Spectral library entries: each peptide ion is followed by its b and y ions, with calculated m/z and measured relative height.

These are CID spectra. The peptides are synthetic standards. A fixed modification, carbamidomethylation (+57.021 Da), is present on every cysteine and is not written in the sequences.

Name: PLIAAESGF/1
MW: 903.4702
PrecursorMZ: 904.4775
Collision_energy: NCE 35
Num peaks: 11
310.140 60 y3
324.228 130 b3
395.265 180 b4
466.302 440 b5
510.219 60 y5
581.257 200 y6
595.345 819 b6
682.377 829 b7
694.341 290 y7
739.398 999 b8
807.425 70 y8

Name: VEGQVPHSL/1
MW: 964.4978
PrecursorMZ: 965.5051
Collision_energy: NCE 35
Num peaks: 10
356.193 40 y3
414.198 20 b4
453.246 999 y4
513.267 50 b5
552.314 70 y5
610.320 20 b6
737.394 340 y7
747.378 210 b7
834.410 380 b8
866.437 20 y8

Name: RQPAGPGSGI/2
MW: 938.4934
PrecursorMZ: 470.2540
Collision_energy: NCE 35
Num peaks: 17
189.123 262 y2
276.155 107 y3
285.167 975 b2
333.177 24 y4
376.196 250 b8^2+
382.220 36 b3
404.707 559 b9^2+
430.230 511 y5
453.257 749 b4
487.251 654 y6
510.278 535 b5
558.288 24 y7
607.331 12 b6
655.341 999 y8
664.353 202 b7
751.385 535 b8
808.406 285 b9

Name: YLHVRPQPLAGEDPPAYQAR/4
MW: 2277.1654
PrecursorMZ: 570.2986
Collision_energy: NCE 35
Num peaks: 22
353.188 100 y6^2+
374.215 20 y3
401.714 659 y7^2+
459.227 50 y8^2+
492.925 50 b13^3+
525.276 320 b14^3+
537.278 80 y4
552.259 40 y10^2+
552.819 50 b9^2+
557.626 30 b15^3+
581.306 50 b16^3+
588.338 30 b10^2+
589.304 30 y16^3+
608.315 70 y5
616.849 30 b11^2+
635.660 20 b17^3+
681.370 80 b12^2+
705.368 240 y6
738.883 999 b13^2+
787.410 170 b14^2+
802.421 30 y7
871.455 30 b16^2+

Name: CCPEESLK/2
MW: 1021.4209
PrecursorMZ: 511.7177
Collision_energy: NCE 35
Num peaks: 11
321.069 300 b2
347.229 50 y3
351.687 50 y6^2+
431.702 20 y7^2+
476.271 50 y4
547.164 20 b4
605.314 10 y5
676.207 30 b5
702.367 999 y6
862.398 10 y7
876.323 10 b7

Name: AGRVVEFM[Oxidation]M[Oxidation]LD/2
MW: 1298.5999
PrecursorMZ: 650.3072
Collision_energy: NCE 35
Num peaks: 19
247.129 40 y2
285.167 50 b3
384.235 40 b4
394.164 90 y3
453.729 30 b8^2+
483.304 559 b5
527.246 460 b9^2+
541.200 200 y4
583.788 999 b10^2+
586.278 40 y9^2+
612.346 400 b6
614.789 70 y10^2+
688.268 270 y5
759.415 260 b7
817.311 280 y6
906.450 220 b8
916.379 80 y7
1015.448 30 y8
1053.486 140 b9

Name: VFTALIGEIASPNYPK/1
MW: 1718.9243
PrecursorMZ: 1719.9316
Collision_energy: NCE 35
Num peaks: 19
532.313 20 b5
618.325 999 y5
705.357 470 y6
776.394 470 y7
831.461 170 b8
889.478 370 y8
944.545 110 b9
1015.582 140 b10
1018.520 20 y9
1075.542 579 y10
1102.614 50 b11
1188.626 260 y11
1301.710 140 y12
1313.710 30 b13
1372.747 230 y13
1473.795 160 y14
1476.773 150 b14
1573.826 50 b15
1620.863 20 y15

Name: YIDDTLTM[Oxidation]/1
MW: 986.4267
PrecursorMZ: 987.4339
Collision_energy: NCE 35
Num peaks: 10
380.185 130 y3
392.182 70 b3
481.233 100 y4
507.209 290 b4
596.260 80 y5
608.256 609 b5
711.287 170 y6
721.340 999 b6
822.388 759 b7
824.371 20 y7

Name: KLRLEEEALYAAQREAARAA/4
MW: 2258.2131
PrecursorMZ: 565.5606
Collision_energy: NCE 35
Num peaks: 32
248.809 10 y7^3+
372.709 10 y7^2+
385.232 30 b6^2+
388.230 10 y4
393.207 40 y11^3+
430.902 20 y12^3+
436.738 30 y8^2+
449.753 50 b7^2+
454.581 20 y13^3+
459.267 20 y5
463.258 10 b12^3+
472.257 210 y9^2+
485.272 100 b8^2+
507.776 320 y10^2+
541.814 210 b9^2+
588.310 20 y6
589.307 999 y11^2+
600.992 20 b15^3+
623.346 70 b10^2+
624.671 20 b16^3+
640.414 20 b5
645.849 230 y12^2+
658.864 20 b11^2+
673.352 70 y18^3+
681.368 270 y13^2+
711.047 140 y19^3+
745.889 110 y14^2+
769.457 20 b6
810.410 30 y15^2+
898.499 20 b7
969.536 30 b8
1082.620 10 b9